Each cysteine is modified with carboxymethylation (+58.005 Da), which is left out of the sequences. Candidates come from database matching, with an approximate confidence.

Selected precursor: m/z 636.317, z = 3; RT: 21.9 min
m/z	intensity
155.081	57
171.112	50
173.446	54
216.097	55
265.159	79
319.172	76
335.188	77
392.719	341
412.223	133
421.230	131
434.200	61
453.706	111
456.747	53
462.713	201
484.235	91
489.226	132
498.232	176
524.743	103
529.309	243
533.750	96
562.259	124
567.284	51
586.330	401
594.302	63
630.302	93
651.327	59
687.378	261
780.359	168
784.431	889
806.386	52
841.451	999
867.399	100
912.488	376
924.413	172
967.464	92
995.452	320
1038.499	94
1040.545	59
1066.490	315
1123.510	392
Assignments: 319.172 = y3 +GSR | 529.309 = y5 +PI | 265.159 = y5²⁺ | 586.330 = y6 +G | 687.378 = y7 +T | 784.431 = y8 +P | 392.719 = y8²⁺ | 841.451 = y9 +G | 421.230 = y9²⁺ | 912.488 = y10 +A | 456.747 = y10²⁺ | 1040.545 = y12 +GA | 594.302 = b6 | 651.327 = b7 +G | 780.359 = b8 +E | 867.399 = b9 +S | 434.200 = b9²⁺ | 924.413 = b10 +G | 462.713 = b10²⁺ | 995.452 = b11 +A | 498.232 = b11²⁺ | 1066.490 = b12 +A | 533.750 = b12²⁺ | 1123.510 = b13 +G | 562.259 = b13²⁺ | 335.188 = y7-H2O²⁺ | 412.223 = y9-H2O²⁺ | 453.706 = b10-H2O²⁺ | 489.226 = b11-H2O²⁺ | 524.743 = b12-H2O²⁺ | 967.464 = a11 | 1038.499 = a12 | 155.081 = int. GP | 171.112 = int. IG | 216.097 = int. SGA
Sequences that fit: {"GERGPPGESGAAGPTGPIGSR": 0.99}
Formula: C78H127N27O29; Monoisotopic mass: 1905.9293 Da; Intensity explained: 95%; Bond coverage: 12 of 20; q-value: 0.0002; Precursor neutral mass: 1905.929 Da; Order taken from the database: G1-P6, P17-I18, G19-R21

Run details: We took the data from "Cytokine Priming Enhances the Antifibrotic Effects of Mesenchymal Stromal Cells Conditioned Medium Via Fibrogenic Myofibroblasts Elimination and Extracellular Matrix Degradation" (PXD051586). The sample was taken from Homo sapiens. Sample details: strain: adipose-derived mesenchymal stromal cells; material: conditioned medium; treatment: none (resting); extract: proteins retained on 3 kDa filter. The protease here was trypsin. MS/MS acquired on Orbitrap Fusion.